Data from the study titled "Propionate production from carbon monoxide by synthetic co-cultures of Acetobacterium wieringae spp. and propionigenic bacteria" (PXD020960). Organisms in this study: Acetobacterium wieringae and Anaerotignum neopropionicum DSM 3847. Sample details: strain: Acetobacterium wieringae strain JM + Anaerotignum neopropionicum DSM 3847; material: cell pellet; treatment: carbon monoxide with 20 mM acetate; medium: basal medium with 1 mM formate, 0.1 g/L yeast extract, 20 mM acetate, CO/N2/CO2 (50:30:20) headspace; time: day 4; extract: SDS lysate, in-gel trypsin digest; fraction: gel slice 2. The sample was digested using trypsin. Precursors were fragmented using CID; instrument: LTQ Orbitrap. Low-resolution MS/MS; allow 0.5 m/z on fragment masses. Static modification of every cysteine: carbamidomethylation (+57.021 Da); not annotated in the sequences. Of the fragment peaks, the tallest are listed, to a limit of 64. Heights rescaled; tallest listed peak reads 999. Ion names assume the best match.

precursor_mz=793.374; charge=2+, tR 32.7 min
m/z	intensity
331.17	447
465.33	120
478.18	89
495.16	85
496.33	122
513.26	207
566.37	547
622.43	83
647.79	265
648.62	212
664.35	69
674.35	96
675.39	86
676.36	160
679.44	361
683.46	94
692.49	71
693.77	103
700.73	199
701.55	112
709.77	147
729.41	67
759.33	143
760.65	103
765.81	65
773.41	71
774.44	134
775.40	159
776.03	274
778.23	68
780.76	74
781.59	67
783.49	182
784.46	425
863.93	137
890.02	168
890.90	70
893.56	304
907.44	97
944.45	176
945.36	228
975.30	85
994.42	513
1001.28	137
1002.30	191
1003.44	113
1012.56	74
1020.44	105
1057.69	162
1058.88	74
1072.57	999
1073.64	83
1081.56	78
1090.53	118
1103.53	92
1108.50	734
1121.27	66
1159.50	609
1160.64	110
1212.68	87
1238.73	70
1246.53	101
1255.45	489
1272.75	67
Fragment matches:
- 331.17: b3
- 465.33: y4
- 478.18: b4
- 566.37: y5
- 676.36: b6-NH3
- 679.44: y6
- 784.46: prec-H2O++
- 893.56: y8
- 907.44: b8
- 994.42: y9
- 1020.44: b9
- 1090.53: y10-H2O
- 1103.53: b10-H2O
- 1108.50: y10
- 1238.73: y11-NH3
- 1255.45: y11
Proposed sequence: CGLFNTDVITCTGK, 99%
PTMs: only the fixed ones | Elemental formula: C66H108N18O23S2 | Cleavages seen: 7 of 13 | Source protein: Dihydroxy-acid dehydratase (ilvD_1, A0A136WDU4) | Location: 331-344 | Observed mass: 1584.733 Da | Order taken from the database: C1-L3, D7-V8, C11-K14